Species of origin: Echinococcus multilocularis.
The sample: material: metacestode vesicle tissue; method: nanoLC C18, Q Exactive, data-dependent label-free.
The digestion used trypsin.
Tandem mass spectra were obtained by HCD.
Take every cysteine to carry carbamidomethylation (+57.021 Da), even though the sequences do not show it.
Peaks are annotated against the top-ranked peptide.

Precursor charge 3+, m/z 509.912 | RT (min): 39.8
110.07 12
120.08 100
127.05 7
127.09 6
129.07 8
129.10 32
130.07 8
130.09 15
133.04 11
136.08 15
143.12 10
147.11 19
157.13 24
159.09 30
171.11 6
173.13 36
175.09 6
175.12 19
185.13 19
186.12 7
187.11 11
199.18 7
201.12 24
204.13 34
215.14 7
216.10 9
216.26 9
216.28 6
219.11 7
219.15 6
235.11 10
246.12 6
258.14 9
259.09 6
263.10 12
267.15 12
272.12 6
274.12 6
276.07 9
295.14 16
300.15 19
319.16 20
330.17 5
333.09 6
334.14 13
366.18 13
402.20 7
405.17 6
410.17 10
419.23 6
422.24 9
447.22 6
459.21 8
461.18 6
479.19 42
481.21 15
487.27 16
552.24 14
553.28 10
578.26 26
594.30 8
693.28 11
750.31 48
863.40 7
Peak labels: imm(F) = 120.08; y7 = 750.31; y4 = 479.19; y2 = 204.13; y1-H2O = 129.10; y5 = 578.26; a2 = 157.13; y3 = 319.16; b2 = 185.13; b3 = 300.15; y1 = 147.11; internal FF = 295.14; y1-NH3 = 130.09; internal ADFF = 481.21; internal ADF = 334.14; internal FFA = 366.18; internal FF-CO = 267.15; internal DF = 263.10; y2-NH3 = 187.11; y6 = 693.28; imm(C(cam)) = 133.04; internal LG-CO = 143.12; internal DFF = 410.17; internal DF-CO = 235.11; internal CD = 276.07; y9-NH3 2+ = 459.21; b5 = 594.30; y8 = 863.40; internal FA = 219.11; y2-H2O = 186.12; internal LG = 171.11; b4 = 447.22; internal GDV = 272.12; y4-H2O = 461.18; internal CDG = 333.09; a4 = 419.23
Possible peptides:
1. IADFFALGDVCDGK, probability 0.99
Mods: only the fixed ones; Theoretical neutral mass: 1526.7075 Da; Backbone bonds with an ion: 12 of 13; Protein: Eukaryotic translation elongation factor 1 (EmuJ_000113800, A0A087VYS3); Position in protein: 398-411; Precursor neutral mass: 1526.714 Da; Residues whose order the peaks leave open: I1-A2